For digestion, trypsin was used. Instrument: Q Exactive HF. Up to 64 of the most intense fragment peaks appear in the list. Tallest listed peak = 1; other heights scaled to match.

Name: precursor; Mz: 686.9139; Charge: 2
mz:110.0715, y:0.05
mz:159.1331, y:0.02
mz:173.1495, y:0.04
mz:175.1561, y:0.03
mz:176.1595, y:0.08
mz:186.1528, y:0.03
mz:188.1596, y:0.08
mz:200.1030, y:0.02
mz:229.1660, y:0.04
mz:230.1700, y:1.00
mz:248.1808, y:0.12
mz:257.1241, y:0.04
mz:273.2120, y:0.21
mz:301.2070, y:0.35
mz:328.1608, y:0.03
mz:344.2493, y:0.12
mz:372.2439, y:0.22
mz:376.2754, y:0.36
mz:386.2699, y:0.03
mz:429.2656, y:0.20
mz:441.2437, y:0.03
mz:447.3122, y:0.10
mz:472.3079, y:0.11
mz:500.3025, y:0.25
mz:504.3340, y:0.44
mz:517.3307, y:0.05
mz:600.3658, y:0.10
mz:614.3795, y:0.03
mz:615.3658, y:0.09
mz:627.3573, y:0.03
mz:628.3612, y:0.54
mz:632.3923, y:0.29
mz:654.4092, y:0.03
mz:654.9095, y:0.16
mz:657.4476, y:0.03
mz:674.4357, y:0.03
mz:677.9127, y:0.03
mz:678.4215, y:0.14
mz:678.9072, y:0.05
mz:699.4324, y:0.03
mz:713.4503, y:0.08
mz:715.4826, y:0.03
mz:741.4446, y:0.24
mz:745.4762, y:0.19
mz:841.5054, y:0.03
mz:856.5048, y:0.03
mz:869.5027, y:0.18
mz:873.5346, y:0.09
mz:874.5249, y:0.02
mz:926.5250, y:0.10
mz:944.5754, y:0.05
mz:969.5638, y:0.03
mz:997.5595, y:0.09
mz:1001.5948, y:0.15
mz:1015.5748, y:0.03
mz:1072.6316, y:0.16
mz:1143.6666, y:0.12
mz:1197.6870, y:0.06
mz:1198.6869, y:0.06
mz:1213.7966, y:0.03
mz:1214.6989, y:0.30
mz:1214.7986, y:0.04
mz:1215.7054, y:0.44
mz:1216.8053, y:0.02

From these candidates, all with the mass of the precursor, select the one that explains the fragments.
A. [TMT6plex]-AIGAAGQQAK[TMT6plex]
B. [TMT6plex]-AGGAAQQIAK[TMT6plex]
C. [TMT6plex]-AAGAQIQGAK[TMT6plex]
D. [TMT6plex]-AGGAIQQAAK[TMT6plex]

[TMT6plex]-AAGAQIQGAK[TMT6plex], option C. Compare the matched b and y ions: 6 for A, 6 for B, 18 for C and 6 for D.

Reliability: almost certain
Peak identities:
200.10,int AQ
230.17,tag ion
257.12,int GAQ
273.21,a_1
301.21,b_1
328.16,int AGAQ
344.25,a_2
372.24,b_2
376.28,y_1
429.27,b_3
441.24,int AQIQ
447.31,y_2
472.31,a_4
500.30,b_4
504.33,y_3
600.37,a_5
614.38,y_4-H2O
615.37,y_4-NH3
628.36,b_5
632.39,y_4
677.91,precursor-H2O++
713.45,a_6
741.44,b_6
745.48,y_5
841.51,a_7
856.50,y_6-NH3
869.50,b_7
873.53,y_6
926.53,b_8
944.58,y_7
969.56,a_9
997.56,b_9
1001.59,y_8
1072.63,y_9